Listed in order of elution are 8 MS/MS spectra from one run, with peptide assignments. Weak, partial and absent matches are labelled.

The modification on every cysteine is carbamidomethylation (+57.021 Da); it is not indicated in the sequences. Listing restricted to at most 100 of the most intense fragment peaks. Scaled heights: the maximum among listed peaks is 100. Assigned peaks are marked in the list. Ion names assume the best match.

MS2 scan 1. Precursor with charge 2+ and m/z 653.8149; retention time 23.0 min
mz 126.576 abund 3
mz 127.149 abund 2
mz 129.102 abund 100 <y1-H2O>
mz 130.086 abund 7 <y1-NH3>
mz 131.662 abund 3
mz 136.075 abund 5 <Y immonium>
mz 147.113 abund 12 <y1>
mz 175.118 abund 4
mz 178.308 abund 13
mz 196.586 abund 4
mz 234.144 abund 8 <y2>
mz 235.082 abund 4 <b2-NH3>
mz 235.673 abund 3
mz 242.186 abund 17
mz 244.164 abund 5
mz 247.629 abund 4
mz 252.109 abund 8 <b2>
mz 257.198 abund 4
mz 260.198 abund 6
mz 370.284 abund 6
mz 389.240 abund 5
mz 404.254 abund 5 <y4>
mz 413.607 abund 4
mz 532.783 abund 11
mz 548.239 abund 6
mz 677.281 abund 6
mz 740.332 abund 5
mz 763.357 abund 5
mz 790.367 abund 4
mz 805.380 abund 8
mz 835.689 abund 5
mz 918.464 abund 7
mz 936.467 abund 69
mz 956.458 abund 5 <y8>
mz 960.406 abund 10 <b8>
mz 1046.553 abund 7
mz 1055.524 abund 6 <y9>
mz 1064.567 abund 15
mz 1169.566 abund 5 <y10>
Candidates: {"HNVCQTYGISK": "almost certain"}
PTMs: only the fixed ones
Molecular formula: C55H87N17O18S
Calculated mass: 1305.6136 Da
Mass error: +1.3 ppm
Share of listed intensity explained: 44%
Observed mass: 1305.615 Da

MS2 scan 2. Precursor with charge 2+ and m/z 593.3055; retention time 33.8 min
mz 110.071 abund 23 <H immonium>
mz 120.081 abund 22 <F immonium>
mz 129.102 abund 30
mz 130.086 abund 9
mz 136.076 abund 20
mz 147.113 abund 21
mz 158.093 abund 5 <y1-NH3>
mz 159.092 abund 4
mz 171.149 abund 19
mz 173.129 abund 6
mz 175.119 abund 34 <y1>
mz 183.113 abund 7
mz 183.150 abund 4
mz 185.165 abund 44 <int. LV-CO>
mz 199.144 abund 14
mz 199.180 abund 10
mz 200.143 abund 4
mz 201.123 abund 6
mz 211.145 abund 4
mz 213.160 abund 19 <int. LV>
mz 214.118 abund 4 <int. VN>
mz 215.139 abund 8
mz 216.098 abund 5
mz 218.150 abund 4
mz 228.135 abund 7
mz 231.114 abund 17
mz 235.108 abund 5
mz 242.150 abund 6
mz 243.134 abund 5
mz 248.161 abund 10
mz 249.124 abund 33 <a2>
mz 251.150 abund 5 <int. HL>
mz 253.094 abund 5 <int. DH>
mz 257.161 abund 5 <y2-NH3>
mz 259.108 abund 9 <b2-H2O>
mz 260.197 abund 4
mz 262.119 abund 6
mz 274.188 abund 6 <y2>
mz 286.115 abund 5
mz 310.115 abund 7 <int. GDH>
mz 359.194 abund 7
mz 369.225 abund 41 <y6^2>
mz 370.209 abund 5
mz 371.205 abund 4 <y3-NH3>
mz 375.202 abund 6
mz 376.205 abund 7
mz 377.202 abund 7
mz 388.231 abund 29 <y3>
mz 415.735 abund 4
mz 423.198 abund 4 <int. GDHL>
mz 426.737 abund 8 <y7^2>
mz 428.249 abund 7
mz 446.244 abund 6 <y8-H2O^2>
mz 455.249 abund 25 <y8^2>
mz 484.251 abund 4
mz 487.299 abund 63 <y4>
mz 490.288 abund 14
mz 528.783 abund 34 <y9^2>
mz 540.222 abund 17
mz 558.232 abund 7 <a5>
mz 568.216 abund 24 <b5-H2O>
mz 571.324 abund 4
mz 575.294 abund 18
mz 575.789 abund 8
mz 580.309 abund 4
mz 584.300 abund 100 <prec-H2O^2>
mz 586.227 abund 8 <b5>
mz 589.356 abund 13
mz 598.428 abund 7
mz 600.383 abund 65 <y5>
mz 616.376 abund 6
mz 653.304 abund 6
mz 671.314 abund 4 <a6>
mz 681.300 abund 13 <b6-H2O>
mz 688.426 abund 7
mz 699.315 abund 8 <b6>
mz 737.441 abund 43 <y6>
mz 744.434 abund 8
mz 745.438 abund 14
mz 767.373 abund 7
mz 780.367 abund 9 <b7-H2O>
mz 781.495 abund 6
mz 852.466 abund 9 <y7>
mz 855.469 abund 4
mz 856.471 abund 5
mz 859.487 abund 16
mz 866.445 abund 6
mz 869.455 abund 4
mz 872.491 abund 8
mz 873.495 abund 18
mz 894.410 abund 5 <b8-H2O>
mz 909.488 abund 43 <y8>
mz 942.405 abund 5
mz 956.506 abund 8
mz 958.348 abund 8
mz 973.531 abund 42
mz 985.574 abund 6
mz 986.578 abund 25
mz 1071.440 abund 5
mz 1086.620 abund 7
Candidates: {"EFGDHLVNVR": "almost certain"}
PTMs: none
Molecular formula: C52H80N16O16
Calculated mass: 1184.5938 Da
Mass error: +2.2 ppm
Share of listed intensity explained: 57%
Observed mass: 1184.596 Da

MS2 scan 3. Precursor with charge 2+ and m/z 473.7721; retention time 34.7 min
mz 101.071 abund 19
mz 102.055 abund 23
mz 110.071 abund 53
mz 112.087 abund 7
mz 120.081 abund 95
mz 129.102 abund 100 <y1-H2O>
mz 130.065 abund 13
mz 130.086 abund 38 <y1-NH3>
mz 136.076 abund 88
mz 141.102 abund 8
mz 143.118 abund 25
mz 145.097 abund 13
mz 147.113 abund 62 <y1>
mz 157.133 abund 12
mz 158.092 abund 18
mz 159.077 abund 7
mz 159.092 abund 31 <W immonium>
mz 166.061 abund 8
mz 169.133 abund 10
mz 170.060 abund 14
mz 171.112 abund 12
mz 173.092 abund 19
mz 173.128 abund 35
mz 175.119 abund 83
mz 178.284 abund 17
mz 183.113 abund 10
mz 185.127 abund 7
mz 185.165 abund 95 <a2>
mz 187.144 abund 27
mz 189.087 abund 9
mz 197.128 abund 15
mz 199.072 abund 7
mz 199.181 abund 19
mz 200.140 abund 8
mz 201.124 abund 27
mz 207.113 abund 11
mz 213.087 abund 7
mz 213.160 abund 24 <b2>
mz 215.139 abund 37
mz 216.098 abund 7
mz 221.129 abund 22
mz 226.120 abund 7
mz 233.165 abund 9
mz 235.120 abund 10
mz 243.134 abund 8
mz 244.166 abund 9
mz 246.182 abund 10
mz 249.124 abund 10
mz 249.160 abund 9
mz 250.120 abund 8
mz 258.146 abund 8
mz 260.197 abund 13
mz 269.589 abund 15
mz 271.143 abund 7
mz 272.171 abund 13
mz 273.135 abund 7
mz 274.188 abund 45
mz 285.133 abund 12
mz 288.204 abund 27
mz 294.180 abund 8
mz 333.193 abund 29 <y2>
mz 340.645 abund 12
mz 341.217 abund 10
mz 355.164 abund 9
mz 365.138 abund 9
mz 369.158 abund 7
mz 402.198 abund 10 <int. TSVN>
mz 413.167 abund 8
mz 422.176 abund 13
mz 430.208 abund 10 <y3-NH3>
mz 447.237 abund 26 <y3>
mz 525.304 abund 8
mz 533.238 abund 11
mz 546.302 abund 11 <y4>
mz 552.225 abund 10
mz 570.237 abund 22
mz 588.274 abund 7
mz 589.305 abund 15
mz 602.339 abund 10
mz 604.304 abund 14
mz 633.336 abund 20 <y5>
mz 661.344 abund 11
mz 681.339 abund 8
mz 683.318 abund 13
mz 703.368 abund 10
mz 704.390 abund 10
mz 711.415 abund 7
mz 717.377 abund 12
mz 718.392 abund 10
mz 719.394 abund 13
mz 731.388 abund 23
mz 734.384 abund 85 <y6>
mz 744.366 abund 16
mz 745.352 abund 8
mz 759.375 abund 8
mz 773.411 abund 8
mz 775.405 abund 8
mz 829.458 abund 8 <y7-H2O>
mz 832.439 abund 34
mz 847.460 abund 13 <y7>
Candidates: {"VLTSVNWK": "almost certain"}
PTMs: none
Molecular formula: C44H71N11O12
Calculated mass: 945.5284 Da
Mass error: +1.4 ppm
Share of listed intensity explained: 29%
Observed mass: 945.530 Da

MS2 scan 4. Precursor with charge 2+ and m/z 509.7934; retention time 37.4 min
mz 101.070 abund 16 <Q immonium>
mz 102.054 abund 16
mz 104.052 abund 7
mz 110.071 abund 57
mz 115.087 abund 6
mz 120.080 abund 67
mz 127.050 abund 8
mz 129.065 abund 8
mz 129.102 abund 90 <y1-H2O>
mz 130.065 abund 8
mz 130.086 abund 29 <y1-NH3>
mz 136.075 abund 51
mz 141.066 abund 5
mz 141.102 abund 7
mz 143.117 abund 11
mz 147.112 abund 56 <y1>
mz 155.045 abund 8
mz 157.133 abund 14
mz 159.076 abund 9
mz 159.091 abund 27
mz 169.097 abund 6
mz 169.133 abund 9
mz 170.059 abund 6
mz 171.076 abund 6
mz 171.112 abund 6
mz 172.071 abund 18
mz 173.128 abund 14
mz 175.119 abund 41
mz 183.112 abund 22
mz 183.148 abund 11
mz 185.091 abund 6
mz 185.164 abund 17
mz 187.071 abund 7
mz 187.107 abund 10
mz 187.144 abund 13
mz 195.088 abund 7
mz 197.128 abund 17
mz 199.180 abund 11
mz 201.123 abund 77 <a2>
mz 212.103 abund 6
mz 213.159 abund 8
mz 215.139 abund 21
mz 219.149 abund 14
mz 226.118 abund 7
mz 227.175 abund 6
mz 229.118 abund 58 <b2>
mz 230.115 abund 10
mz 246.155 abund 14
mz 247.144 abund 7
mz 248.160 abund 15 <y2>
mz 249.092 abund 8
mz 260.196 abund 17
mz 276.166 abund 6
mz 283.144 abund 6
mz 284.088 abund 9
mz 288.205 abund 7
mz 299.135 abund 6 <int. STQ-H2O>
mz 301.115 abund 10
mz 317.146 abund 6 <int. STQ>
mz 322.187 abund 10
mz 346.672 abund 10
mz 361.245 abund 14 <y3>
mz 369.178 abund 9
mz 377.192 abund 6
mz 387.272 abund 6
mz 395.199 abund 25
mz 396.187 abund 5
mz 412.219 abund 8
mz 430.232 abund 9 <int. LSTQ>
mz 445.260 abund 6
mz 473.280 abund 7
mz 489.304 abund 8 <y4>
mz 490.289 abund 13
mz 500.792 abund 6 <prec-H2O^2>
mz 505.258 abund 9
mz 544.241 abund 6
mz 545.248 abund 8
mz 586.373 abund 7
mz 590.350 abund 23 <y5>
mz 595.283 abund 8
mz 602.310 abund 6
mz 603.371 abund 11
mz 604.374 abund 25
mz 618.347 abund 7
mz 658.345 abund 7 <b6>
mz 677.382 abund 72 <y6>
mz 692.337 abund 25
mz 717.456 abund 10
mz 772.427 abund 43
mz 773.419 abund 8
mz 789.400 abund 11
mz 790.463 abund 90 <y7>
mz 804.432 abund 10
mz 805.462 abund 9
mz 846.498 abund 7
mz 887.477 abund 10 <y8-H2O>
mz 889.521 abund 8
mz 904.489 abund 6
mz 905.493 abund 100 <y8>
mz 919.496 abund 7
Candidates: {"IDLSTQLTK": "almost certain"}
PTMs: none
Molecular formula: C44H79N11O16
Calculated mass: 1017.5706 Da
Mass error: +1.6 ppm
Share of listed intensity explained: 40%
Observed mass: 1017.572 Da

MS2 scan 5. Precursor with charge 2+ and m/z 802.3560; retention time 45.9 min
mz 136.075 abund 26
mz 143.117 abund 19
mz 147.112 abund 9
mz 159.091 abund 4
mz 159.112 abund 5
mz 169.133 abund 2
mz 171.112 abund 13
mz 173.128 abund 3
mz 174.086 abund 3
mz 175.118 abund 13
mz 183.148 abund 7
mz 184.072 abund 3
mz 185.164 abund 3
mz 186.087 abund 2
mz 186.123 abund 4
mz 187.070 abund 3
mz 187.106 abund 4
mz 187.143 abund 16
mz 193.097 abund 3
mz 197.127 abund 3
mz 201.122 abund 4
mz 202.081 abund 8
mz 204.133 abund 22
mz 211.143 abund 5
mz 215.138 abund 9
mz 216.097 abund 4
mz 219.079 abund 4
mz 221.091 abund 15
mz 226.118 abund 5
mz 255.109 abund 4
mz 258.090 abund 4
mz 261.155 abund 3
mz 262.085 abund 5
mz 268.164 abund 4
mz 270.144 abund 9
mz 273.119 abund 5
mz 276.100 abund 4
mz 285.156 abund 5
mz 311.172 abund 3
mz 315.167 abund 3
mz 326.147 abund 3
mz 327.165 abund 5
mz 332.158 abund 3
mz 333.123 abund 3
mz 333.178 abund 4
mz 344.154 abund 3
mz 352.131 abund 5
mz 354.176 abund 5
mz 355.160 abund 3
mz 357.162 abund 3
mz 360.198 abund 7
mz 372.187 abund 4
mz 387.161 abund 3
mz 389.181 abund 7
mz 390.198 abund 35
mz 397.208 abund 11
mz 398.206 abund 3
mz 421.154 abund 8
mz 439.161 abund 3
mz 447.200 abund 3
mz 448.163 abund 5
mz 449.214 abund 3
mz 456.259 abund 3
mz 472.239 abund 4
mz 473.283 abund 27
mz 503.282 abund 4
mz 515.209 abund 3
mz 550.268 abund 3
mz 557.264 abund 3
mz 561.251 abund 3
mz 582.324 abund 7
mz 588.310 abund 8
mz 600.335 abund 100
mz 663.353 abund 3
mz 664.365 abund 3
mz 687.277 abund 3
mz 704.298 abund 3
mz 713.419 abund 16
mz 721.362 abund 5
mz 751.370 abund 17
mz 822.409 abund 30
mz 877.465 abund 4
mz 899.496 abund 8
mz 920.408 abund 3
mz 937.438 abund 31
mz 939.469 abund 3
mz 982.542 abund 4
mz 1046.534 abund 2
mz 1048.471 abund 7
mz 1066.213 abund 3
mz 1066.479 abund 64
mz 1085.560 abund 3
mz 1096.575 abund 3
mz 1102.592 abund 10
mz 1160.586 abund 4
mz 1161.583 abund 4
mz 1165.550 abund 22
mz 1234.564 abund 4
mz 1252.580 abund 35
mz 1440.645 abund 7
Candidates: no peptide assigned
Observed mass: 1602.697 Da

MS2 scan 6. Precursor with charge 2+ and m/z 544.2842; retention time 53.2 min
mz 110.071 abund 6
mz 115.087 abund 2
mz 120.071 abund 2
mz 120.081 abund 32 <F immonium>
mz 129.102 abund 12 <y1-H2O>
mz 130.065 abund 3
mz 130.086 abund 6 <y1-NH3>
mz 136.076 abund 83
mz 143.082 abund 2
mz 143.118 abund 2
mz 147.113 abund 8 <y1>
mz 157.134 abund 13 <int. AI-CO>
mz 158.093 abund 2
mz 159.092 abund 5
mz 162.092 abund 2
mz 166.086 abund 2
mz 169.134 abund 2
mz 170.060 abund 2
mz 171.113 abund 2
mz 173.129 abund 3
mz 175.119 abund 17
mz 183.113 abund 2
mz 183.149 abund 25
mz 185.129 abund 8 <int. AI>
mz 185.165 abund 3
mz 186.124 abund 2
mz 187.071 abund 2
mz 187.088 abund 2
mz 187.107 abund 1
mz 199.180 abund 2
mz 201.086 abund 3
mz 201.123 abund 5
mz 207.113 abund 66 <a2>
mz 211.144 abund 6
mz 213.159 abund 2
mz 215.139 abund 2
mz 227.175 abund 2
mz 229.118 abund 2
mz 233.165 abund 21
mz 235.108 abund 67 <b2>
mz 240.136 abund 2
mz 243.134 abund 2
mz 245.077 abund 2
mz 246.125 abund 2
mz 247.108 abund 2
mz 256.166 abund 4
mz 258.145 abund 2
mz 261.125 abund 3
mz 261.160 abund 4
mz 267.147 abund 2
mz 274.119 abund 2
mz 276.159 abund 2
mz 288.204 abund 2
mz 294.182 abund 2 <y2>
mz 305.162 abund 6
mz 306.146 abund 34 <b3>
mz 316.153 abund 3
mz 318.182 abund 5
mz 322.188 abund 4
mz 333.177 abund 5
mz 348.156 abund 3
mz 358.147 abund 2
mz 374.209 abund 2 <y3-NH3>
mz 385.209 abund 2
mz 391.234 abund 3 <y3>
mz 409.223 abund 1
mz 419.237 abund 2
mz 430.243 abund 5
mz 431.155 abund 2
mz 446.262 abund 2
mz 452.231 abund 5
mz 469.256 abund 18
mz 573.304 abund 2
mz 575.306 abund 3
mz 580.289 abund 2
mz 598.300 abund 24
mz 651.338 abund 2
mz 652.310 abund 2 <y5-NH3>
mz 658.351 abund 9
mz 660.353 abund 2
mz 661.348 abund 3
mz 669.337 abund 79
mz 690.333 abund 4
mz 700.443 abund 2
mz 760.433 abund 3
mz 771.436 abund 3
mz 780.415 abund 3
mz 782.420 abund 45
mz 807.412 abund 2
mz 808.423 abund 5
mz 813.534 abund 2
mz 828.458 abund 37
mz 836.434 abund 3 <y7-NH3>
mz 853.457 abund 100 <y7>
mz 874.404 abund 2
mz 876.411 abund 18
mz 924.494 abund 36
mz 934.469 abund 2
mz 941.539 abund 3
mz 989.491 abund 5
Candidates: {"SFAIMFPFK": "more likely than not"}
Observed mass: 1086.554 Da

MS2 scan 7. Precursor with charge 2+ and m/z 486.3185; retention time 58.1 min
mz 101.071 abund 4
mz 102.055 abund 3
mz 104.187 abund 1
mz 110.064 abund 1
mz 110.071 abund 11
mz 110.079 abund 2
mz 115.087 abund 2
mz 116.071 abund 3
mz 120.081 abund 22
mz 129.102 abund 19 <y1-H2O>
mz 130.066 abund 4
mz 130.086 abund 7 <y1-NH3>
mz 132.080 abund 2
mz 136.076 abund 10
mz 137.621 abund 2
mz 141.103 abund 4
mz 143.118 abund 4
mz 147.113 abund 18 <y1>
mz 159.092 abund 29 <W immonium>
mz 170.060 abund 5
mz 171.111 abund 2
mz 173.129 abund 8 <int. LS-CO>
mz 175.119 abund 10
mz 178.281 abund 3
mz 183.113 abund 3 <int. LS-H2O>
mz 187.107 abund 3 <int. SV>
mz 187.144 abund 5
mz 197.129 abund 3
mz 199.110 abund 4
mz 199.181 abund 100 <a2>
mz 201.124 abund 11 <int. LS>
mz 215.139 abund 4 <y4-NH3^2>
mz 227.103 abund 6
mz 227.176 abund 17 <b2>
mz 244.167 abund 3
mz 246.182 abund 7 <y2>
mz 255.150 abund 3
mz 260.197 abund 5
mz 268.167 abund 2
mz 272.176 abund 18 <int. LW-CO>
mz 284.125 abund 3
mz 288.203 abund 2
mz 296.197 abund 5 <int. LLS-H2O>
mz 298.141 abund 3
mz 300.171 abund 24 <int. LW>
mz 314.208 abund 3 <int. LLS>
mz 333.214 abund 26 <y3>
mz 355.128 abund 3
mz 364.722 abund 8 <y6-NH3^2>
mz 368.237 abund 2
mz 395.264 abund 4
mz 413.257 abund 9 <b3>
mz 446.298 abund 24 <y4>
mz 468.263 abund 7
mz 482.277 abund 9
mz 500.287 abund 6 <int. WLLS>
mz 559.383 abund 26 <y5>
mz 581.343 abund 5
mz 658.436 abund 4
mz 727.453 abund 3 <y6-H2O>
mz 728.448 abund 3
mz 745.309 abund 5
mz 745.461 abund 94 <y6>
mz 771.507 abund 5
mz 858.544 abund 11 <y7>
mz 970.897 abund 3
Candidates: {"LLWLLSVK": "almost certain"}
PTMs: none
Molecular formula: C49H82N10O10
Calculated mass: 970.6215 Da
Mass error: +0.9 ppm
Share of listed intensity explained: 73%
Observed mass: 970.622 Da

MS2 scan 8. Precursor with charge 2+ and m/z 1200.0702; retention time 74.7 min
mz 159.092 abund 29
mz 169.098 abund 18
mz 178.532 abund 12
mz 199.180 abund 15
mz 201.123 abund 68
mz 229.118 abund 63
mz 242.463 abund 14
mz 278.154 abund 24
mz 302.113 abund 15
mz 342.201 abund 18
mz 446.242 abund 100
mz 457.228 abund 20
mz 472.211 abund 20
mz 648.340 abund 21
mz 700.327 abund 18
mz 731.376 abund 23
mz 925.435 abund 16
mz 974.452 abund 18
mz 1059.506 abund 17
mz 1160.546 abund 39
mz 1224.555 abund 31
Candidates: unidentified
Observed mass: 2398.126 Da

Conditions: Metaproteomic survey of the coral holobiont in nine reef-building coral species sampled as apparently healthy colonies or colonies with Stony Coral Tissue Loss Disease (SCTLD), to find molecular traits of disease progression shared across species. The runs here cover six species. Sample conditions: organism: Meandrina meandrites; material: coral nubbin (tissue with skeleton). Proteolysis: trypsin. Instrument used: Orbitrap Fusion Lumos.